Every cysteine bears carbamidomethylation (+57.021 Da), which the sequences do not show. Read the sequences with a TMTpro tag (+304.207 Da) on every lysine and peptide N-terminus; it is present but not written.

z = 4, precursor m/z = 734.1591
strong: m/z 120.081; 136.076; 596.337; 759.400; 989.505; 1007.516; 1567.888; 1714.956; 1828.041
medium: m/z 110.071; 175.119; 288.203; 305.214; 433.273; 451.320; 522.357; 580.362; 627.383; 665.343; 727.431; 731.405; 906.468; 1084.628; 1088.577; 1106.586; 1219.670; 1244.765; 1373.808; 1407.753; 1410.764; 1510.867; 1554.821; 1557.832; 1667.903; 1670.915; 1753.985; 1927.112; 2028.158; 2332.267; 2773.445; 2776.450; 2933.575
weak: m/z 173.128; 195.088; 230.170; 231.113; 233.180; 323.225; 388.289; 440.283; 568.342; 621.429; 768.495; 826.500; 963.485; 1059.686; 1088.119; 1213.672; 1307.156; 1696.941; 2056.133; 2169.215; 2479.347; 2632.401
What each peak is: 1714.956 y_12, 759.400 b_3, 1567.888 y_11, 136.076 Imm-Y, 596.337 b_2, 120.081 Imm-F, 1828.041 y_13, 989.505 b_5-H2O, 1007.516 b_5, 1244.765 y_8, 1510.867 y_10, 906.468 b_4, 1373.808 y_9, 110.071 Imm-H, 433.273 b_1, 627.383 y_5, 1927.112 y_14, 2028.158 y_15, 288.203 y_2, 1106.586 b_6, 1088.577 b_6-H2O, 175.119 y_1, 731.405 a_3, 305.214 intact tag, 1219.670 b_7, 1059.686 y_6, 195.088 GH internal, 1696.941 y_12-H2O, 568.342 a_2, 1088.119 y_16^2
Peptide call: QYYFTVLFGHEGQKPLELR
Match confidence: 99%
Formula: C126[13C]14H211N29[15N]4O35
Monoisotopic mass: 2932.6096 Da
Source protein: Ras-specific guanine nucleotide-releasing factor 2 (Rasgrf2, Q99JE4)
Protein positions: 96-114
Protein's organism: Rattus norvegicus
Precursor neutral mass: 2932.607 Da
Order taken from the database: G12-Q13, P15-E17

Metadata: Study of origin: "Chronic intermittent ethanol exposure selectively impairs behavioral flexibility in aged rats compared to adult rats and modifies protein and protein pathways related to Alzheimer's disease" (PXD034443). The biological material was derived from Rattus norvegicus. Sample details: material: hippocampus; time: aged (70 weeks old at start); tmt mix: ethanol gavage and water gavage rats; fraction: 20. Protease used: trypsin. Mass spectrometer used: Q Exactive HF.